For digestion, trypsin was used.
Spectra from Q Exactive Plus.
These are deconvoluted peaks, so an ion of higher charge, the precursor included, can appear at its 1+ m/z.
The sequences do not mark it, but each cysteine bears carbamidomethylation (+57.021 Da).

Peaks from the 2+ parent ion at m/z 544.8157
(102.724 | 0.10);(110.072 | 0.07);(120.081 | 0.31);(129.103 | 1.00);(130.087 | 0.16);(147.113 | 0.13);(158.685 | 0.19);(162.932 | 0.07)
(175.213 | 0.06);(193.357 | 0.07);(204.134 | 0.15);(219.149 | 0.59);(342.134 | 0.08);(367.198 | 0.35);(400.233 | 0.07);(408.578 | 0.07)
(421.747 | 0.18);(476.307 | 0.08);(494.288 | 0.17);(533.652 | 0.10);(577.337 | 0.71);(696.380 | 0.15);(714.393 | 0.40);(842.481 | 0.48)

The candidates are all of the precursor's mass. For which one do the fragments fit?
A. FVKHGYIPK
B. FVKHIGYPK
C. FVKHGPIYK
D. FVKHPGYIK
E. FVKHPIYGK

E, that is, FVKHPIYGK. b and y ion matches: 5 for A, 5 for B, 5 for C, 5 for D and 7 for E.

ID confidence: 0.99
Annotation: 110.072 is H immonium; 120.081 is F immonium; 129.103 is y1-H2O; 130.087 is y1-NH3; 147.113 is y1; 204.134 is y2; 219.149 is a2; 367.198 is y3; 421.747 is y7²⁺; 494.288 is b4-H2O; 577.337 is y5; 714.393 is y6; 842.481 is y7